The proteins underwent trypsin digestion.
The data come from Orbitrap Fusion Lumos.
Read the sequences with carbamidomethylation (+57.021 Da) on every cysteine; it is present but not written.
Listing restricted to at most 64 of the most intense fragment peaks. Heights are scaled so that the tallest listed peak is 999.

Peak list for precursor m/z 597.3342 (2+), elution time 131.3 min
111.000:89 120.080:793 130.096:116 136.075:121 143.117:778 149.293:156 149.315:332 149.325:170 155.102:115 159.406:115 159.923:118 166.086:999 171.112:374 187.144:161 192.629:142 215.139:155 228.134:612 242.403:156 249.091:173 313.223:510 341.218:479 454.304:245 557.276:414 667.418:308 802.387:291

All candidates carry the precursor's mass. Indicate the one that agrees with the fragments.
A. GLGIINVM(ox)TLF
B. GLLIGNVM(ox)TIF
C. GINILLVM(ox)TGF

A, i.e. GLGIINVM(ox)TLF.

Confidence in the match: 99%
Marked peaks:
immonium F 120.08
a2 143.12
y1 166.09
b2 171.11
internal-TL-28 187.14
internal-TL 215.14
b3 228.13
internal-M(ox)T 249.09
a4 313.22
b4 341.22
b5 454.30
b7 667.42